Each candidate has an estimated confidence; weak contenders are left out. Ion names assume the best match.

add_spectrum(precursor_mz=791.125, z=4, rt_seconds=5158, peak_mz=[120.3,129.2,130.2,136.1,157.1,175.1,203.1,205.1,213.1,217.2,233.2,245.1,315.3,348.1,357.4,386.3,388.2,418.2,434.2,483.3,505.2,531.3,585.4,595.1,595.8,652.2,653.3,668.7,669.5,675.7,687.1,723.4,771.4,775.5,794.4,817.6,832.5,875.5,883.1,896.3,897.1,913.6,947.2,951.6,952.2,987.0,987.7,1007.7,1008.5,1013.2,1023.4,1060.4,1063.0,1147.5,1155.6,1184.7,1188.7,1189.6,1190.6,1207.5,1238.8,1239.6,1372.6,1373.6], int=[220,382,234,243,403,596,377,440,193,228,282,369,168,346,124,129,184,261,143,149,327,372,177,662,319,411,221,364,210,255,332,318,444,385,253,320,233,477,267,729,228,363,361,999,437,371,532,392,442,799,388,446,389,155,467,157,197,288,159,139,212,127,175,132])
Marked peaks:
175.1 y1
434.2 y3
505.2 y4
652.2 y5
723.4 y6
794.4 y7
1023.4 y9
1207.5 y11
1008.5 y17 2+
1238.8 y21 2+
896.3 y23 3+
203.1 b2
1184.7 b21 2+
157.1 y1-H2O
1189.6 y11-H2O
120.3 immonium F
653.3 y5 13C
1190.6 y11-H2O 13C
Likeliest peptide: MASGEPLN(deam)DDDRKPWLQALNDAAFAMQR
Probability: 0.60
Alternatives: MASGEPLNDDDRKPWLQ(deam)ALNDAAFAMQR (prob. 0.20)

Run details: Peptides were produced with trypsin as the protease. Instrument used: Orbitrap Fusion. Fragmentation used: HCD. Fragment masses are of low resolution, good to about 0.5 m/z.